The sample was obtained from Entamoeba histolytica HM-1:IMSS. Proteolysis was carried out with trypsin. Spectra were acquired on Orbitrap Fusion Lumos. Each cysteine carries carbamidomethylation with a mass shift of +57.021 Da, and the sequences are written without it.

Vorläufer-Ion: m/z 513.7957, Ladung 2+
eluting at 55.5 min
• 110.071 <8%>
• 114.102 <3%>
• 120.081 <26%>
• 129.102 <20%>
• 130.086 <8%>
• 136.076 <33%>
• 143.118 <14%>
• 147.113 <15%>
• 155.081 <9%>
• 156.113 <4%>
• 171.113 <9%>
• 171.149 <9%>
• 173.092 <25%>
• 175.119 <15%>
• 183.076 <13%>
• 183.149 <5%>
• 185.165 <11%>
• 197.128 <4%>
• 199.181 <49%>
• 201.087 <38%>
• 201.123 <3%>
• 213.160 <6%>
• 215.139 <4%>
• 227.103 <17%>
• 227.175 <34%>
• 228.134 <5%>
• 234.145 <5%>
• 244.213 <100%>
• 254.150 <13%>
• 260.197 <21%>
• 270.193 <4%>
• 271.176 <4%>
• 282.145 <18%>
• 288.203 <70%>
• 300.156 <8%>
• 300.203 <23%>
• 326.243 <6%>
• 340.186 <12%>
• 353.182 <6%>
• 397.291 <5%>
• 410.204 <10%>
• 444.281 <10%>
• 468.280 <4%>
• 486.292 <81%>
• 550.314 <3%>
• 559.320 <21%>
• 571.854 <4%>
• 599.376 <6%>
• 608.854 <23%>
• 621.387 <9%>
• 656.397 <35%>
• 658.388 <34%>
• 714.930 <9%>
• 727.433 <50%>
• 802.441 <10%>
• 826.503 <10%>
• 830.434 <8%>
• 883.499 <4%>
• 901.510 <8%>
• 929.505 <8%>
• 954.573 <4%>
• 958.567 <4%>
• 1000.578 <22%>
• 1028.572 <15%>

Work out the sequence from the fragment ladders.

The precursor sits at m/z 513.7957 with charge 2+, so the neutral mass is 1025.577 Da.

y ions in order from the C-terminus, measured from water plus a proton (19.018):
y1 147.113: +128.095 = K
y2 260.197: +113.084 = L/I
y4 486.292: +226.095 = a gap consistent with E + P
y5 599.376: +113.084 = L/I
y6 656.397: +57.021 = G
y7 727.433: +71.036 = A
y8 826.503: +99.070 = V
MH+ - last y ion: 200.08 = a gap consistent with A + E

Stepping through the b ions from the N-terminus, beginning from a proton (1.007):
b2 201.087: +200.080 = a gap consistent with A + E
b3 300.156: +99.069 = V

These singly charged ions give only part of the sequence: [200.080]VAGL[226.095]LK. Mass does not tell L from I, so L stands for either.

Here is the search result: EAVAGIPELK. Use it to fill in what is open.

The gap of 200.080 is EA, calculated 200.080.
The gap of 226.095 is PE, calculated 226.095.
Whole peptide: calculated 1025.576 Da, measured 1025.577.

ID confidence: firm, 99%
Assignments: y4 at 486.29, y7 at 727.43, b2 at 201.09, y6 at 656.40, a2 at 173.09, y2 at 260.20, y1-18 at 129.10, b3-18 at 282.15, y1 at 147.11, b2-18 at 183.08, int IPE at 340.19, y8 at 826.50, b5-18 at 410.20, y1-17 at 130.09, b3 at 300.16, b4-18 at 353.18, y5 at 599.38, int VAG at 228.13, y4-18 at 468.28